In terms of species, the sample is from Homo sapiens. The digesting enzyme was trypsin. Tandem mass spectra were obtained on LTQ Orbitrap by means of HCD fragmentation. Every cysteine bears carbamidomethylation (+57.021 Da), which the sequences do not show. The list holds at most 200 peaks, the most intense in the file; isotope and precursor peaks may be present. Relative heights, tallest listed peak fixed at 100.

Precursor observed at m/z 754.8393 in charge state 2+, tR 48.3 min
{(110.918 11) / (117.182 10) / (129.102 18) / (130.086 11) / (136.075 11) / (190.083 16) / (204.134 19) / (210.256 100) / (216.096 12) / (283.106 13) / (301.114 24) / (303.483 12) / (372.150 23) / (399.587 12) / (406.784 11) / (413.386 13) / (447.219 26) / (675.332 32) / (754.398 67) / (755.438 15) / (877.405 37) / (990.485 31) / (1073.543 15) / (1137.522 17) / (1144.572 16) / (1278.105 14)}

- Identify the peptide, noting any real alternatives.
  DGQAM[Oxidation]LW[Oxidation]DLNEGK
Certainty: fairly high
Next best: none

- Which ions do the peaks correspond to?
  y2 = 204.134; y4 = 447.219; y6 = 675.332; y7 = 877.405; y8 = 990.485; y9 = 1137.522; b3 = 301.114; b4 = 372.150; y1-H2O = 129.102; y1-NH3 = 130.086; b3-H2O = 283.106

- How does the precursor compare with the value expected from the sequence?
  With a calculated m/z of 754.8379, the error comes to +1.8 ppm.

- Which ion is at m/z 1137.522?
  Peak m/z 1137.522 -> y9: the last 9 residues (MLWDLNEGK), charge 1+.

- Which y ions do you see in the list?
  y2, y4, y6, y7, y8 and y9.

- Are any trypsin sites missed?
  Zero.